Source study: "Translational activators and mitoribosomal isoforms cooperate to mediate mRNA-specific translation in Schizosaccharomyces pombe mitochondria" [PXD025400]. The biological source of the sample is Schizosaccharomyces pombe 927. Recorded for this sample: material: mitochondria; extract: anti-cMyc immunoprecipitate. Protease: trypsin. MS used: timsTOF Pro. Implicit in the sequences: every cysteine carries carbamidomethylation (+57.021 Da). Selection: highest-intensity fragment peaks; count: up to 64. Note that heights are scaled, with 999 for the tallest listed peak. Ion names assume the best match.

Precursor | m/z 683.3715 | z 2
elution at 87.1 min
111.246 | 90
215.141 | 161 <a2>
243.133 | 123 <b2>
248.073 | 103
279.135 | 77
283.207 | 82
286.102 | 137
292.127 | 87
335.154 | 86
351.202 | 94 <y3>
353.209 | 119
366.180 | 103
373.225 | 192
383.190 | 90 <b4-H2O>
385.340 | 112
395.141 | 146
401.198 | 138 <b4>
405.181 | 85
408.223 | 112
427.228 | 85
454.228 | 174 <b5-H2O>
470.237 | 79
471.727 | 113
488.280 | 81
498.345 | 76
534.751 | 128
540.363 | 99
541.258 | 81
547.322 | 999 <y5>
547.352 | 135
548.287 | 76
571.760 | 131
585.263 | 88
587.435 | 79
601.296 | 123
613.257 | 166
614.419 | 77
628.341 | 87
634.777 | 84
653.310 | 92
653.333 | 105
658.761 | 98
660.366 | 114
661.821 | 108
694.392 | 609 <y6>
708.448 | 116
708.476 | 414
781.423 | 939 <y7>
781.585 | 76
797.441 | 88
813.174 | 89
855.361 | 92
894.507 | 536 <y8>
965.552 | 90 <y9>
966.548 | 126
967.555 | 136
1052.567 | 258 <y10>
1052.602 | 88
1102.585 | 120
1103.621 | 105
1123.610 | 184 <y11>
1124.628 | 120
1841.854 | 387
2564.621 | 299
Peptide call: ELASALSFPVGFK - almost certain, 99%
Chemical formula: C65H100N14O18
Precursor mass error: -4.1 ppm
Share of listed intensity explained: 42%
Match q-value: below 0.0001
Protein's organism: Schizosaccharomyces pombe
Precursor neutral mass: 1364.728 Da
Residues whose order the peaks leave open: E1-L2, P9-V10, G11-K13